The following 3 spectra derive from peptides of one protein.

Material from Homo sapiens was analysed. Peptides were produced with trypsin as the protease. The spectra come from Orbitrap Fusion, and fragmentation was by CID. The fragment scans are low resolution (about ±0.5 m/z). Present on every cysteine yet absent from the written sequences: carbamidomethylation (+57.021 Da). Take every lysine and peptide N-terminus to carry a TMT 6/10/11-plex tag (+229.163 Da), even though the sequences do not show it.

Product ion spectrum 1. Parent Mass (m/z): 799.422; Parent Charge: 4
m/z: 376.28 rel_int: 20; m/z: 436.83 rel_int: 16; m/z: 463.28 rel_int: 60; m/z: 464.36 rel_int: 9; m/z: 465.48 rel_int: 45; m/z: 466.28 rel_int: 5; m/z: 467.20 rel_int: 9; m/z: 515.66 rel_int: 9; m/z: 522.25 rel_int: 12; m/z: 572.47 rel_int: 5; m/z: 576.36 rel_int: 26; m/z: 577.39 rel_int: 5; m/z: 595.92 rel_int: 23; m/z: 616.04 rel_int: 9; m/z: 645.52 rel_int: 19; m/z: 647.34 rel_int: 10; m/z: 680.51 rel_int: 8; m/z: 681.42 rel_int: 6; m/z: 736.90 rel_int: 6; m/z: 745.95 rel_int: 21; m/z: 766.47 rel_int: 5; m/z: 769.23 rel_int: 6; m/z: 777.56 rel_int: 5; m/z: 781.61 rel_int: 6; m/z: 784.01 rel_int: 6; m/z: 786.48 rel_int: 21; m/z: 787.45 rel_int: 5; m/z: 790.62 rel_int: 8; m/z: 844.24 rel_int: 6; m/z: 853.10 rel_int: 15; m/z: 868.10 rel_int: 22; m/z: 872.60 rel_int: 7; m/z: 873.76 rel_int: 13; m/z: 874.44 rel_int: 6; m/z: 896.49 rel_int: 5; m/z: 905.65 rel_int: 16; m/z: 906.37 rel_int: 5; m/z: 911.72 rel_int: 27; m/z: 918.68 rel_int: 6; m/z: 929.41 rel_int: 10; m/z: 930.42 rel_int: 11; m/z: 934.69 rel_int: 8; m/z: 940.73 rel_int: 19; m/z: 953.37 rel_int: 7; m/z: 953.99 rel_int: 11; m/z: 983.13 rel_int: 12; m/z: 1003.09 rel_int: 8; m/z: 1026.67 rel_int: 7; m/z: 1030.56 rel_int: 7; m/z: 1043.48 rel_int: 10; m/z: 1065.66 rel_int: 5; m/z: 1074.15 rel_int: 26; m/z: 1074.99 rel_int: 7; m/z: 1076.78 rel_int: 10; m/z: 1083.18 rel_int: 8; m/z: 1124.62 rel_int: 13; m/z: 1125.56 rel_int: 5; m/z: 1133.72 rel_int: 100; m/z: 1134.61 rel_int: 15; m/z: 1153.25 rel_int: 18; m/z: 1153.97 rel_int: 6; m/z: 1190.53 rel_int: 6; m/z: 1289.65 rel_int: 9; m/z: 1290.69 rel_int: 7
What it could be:
  QGAACNVLFVNSVDMESLTGPQAISK	secure, 99%
Labelled peaks: 376.28 y_1, 436.83 y_6^2, 463.28 y_2, 464.36 y_2+i, 465.48 y_7^2, 572.47 y_9^2, 576.36 y_3, 577.39 y_3+i, 616.04 y_10^2, 645.52 b_10^2, 647.34 y_4, 680.51 y_11^2, 745.95 y_12^2 or b_12^2, 786.48 b_13-H2O^2, 853.10 y_14^2 or b_14^2, 872.60 y_6, 896.49 y_15^2, 918.68 b_15^2, 929.41 y_7, 930.42 b_7, 953.99 y_16^2, 983.13 b_16^2, 1003.09 y_17^2, 1030.56 y_8, 1043.48 b_8, 1074.15 b_18-H2O^2, 1076.78 y_18^2, 1083.18 b_18^2, 1133.72 b_19^2, 1153.25 b_20-H2O^2, 1190.53 b_9, 1289.65 b_10, 1290.69 b_10+i

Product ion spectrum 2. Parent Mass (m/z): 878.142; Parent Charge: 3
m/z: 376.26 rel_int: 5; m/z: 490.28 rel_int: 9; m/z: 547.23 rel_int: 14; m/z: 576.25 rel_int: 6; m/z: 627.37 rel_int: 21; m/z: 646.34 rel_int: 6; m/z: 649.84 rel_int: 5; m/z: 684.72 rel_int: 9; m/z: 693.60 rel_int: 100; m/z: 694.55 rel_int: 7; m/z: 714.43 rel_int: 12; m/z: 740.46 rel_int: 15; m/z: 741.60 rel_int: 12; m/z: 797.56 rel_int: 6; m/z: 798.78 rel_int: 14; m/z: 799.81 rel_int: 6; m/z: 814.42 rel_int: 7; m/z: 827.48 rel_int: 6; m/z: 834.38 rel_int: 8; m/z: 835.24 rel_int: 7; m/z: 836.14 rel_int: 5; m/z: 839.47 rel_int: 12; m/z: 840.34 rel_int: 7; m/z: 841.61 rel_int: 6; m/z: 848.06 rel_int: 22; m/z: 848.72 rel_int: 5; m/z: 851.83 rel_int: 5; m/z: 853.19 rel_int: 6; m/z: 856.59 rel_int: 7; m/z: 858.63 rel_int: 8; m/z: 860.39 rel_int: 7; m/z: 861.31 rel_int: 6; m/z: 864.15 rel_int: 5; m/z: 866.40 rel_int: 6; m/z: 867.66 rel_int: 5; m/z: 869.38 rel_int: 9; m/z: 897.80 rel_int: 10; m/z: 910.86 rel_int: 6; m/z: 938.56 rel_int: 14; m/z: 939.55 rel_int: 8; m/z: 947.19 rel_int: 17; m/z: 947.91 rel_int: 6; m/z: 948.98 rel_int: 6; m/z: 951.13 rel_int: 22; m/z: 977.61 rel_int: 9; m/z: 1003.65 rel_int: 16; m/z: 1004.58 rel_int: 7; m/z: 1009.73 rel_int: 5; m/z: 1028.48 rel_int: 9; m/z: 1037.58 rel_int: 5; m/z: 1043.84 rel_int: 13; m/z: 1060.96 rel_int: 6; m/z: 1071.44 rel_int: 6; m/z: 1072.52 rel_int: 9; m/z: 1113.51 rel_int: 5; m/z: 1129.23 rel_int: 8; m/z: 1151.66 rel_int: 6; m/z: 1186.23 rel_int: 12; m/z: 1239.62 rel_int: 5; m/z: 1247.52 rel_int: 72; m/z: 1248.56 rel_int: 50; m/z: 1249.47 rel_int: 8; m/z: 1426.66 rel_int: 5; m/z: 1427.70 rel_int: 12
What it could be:
  AMDTWLNADPHNVVVLHNK	secure, 99%
Labelled peaks: 376.26 y_1, 490.28 y_2, 547.23 b_3, 627.37 y_3, 693.60 y_10^2, 740.46 y_4, 798.78 b_12^2, 834.38 b_5, 839.47 y_5, 840.34 y_5+i, 848.06 b_13^2, 897.80 b_14^2, 938.56 y_6, 939.55 y_6+i, 947.19 b_15^2, 1003.65 b_16^2, 1037.58 y_7, 1043.84 y_16^2, 1072.52 b_17^2, 1129.23 b_18^2, 1151.66 y_8, 1247.52 b_9, 1248.56 b_9+i

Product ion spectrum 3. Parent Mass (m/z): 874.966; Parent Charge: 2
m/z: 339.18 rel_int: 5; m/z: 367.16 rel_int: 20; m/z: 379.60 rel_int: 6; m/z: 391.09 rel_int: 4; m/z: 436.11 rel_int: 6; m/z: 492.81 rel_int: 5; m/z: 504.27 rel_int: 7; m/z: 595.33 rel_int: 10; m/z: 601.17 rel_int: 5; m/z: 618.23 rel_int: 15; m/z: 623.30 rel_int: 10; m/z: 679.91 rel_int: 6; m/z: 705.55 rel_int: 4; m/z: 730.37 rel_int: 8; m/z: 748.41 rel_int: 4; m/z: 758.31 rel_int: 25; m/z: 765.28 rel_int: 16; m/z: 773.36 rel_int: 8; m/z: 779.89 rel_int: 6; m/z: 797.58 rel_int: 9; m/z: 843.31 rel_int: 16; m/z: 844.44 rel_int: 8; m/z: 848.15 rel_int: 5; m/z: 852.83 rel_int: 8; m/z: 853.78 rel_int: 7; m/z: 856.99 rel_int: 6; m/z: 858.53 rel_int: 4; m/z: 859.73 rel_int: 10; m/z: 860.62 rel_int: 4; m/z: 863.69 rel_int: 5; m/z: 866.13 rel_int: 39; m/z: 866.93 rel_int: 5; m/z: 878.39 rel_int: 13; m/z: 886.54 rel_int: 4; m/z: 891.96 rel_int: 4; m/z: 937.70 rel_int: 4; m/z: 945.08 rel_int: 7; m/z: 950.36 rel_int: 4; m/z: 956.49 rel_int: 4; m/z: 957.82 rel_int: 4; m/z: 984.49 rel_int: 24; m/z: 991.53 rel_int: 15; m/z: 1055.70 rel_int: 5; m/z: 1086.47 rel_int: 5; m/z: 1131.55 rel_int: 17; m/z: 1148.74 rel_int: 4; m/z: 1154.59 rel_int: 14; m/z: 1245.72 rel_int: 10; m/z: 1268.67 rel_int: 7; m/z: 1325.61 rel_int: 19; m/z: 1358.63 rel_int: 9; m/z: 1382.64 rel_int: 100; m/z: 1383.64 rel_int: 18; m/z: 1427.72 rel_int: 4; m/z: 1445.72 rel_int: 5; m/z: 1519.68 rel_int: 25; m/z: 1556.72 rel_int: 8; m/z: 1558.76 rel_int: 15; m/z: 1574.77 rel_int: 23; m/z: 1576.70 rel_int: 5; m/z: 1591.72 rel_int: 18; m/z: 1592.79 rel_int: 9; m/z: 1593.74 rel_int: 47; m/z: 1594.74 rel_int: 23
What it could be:
  HGGNYLLFNLSER	secure, 99%
Labelled peaks: 339.18 a_1, 367.16 b_1, 391.09 y_3, 492.81 b_7^2, 504.27 y_4, 595.33 b_4, 601.17 y_5-NH3, 618.23 y_5, 623.30 b_9^2, 679.91 b_10^2, 730.37 a_5, 748.41 y_6-NH3, 758.31 b_5, 765.28 y_6, 866.13 p-H2O^2, 878.39 y_7, 956.49 a_7, 984.49 b_7, 991.53 y_8, 1131.55 b_8, 1154.59 y_9, 1245.72 b_9, 1268.67 y_10, 1325.61 y_11, 1358.63 b_10, 1382.64 y_12, 1383.64 y_12+i, 1427.72 b_11-H2O, 1445.72 b_11, 1556.72 b_12-H2O, 1574.77 b_12

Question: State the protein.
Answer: Tensin-1 (TNS1, Q9HBL0).